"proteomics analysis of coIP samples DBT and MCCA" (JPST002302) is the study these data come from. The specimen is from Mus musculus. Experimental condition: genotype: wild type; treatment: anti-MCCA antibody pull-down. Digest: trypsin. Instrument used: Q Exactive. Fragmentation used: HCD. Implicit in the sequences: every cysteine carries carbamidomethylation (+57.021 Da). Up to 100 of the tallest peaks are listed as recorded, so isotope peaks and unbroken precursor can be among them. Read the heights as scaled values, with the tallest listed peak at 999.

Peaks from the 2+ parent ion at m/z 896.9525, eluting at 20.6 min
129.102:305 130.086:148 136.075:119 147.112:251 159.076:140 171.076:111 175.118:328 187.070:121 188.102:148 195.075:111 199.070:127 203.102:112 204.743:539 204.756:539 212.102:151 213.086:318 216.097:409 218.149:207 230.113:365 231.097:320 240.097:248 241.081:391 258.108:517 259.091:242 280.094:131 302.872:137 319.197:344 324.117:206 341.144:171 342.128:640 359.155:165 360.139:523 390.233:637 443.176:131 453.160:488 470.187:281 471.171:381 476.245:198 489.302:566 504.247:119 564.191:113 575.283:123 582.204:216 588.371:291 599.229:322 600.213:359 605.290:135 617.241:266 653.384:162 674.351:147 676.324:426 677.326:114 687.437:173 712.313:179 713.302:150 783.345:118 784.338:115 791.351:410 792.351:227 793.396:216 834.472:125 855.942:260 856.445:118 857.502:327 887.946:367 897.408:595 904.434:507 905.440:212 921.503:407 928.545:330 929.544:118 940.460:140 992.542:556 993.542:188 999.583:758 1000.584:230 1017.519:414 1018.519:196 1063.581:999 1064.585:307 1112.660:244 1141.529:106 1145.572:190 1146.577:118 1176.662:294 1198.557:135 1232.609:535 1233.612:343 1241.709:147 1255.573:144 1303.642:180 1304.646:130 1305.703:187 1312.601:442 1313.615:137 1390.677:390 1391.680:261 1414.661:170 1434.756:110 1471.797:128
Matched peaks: y1 at 147.112, y2 at 218.149, y3 at 319.197, y4 at 390.233, y5 at 489.302, y6 at 588.371, y7 at 687.437, y8 at 834.472, y9 at 921.503, y10 at 992.542, y11 at 1063.581, y12 at 1176.662, y13 at 1305.703, y14 at 1434.756, b2 at 258.108, b3 at 359.155, b5 at 617.241, y1-H2O at 129.102, y1-NH3 at 130.086, y9-CH4SO at 857.502, y10-CH4SO at 928.545, y11-CH4SO at 999.583, y12-CH4SO at 1112.660, y13-CH4SO at 1241.709, y15-CH4SO at 1471.797, b2-H2O at 240.097, b2-NH3 at 241.081, b3-H2O at 341.144, b3-NH3 at 342.128, b4-H2O at 470.187, b4-NH3 at 471.171, b5-H2O at 599.229, b5-NH3 at 600.213, b6-H2O at 712.313, b6-NH3 at 713.302, b7-H2O at 783.345, b7-NH3 at 784.338, b11-CH4SO at 1141.529, a2 at 230.113, precursor-H2O²⁺ at 887.946, AS internal at 159.076, ET-CO internal at 203.102, ET-H2O internal at 213.086, ET internal at 231.097, EE internal at 259.091, ETE internal at 360.139, y10-CH4SO+i at 929.544, y10+i at 993.542, y11-CH4SO+i at 1000.584, y11+i at 1064.585
Best match: QETEEIAASM[Oxidation]VVVATAK
Certainty: very strong, 99%
Formula: C75H129N19O29S
Precursor mass error: -1.1 ppm
Explained intensity: 56%
Cleavages seen: 15 of 16
Protein's organism: Mus musculus
Precursor neutral mass: 1791.890 Da